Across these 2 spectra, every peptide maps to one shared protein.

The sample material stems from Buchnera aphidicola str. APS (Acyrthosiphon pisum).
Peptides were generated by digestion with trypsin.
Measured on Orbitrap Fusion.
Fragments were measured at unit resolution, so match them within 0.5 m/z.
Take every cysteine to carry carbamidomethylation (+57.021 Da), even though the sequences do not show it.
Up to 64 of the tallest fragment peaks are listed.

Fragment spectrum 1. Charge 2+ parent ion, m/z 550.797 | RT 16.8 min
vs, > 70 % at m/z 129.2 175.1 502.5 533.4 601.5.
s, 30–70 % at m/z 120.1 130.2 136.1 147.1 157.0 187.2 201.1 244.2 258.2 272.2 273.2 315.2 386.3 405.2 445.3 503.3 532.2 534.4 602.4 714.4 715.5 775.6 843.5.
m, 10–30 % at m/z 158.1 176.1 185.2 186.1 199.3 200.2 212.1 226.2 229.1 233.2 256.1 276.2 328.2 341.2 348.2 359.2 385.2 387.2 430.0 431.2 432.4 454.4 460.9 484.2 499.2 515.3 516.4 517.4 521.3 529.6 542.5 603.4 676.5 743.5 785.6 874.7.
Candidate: WAEIFIHGK (confidence 0.99)
Peak assignments: F immonium 120.1 | y1-H2O 129.2 | y1 147.1 | b2 258.2 | y3 341.2 | a3 359.2 | y4 454.4 | y5 601.5 | y6 714.4 | y7 843.5

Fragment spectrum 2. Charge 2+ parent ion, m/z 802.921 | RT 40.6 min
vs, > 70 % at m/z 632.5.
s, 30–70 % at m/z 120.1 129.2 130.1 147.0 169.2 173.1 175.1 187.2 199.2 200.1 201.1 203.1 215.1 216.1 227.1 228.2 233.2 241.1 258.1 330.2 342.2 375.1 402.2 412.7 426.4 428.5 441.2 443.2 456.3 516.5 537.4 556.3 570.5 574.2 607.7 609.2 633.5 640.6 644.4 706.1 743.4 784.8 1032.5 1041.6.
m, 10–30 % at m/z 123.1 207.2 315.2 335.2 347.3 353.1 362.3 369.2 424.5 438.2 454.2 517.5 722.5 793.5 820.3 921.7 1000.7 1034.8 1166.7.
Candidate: NTNLLQQAINFNSK (confidence 0.99)
Peak assignments: F immonium 120.1 | y1 147.0 | b2 216.1 | b3 330.2 | b4 443.2 | b5 556.3 | y5 609.2 | y6 722.5 | y7 793.5

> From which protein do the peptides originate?
Leucine--tRNA ligase (leuS, P57519).

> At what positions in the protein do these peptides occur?
NTNLLQQAINFNSK (458-471), WAEIFIHGK (472-480).

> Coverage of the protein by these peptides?
Together they cover 23 out of 859 residues (3%).